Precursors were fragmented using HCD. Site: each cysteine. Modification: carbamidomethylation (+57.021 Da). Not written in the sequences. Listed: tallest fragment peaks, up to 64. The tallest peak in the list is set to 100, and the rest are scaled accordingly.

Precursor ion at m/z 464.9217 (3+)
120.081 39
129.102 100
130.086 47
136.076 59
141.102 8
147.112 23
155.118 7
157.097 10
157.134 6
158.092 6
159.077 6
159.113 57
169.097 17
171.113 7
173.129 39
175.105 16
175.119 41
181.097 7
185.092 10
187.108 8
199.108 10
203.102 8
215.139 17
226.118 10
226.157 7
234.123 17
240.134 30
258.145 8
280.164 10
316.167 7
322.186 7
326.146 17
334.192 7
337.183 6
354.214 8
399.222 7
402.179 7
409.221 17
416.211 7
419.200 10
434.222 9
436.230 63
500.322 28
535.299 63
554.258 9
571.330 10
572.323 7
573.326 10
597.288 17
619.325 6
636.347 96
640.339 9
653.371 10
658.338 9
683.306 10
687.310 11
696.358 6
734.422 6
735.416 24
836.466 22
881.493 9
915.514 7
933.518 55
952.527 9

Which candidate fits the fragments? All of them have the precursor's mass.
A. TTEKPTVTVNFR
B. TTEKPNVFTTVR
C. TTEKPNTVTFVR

Candidate A: TTEKPTVTVNFR. Matched fragment ions of the b and y series: 10 for A, 4 for B and 5 for C.

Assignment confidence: very high
Matched peaks:
immonium F	120.081
y1-NH3	158.092
a2	175.105
y1	175.119
b2-H2O	185.092
b2	203.102
y2	322.186
internal PTVT	399.222
y3-NH3	419.200
y3	436.230
y4	535.299
y5-NH3	619.325
y5	636.347
b6-H2O	640.339
b6	658.338
y6	735.416
y7	836.466
y8-H2O	915.514
y8	933.518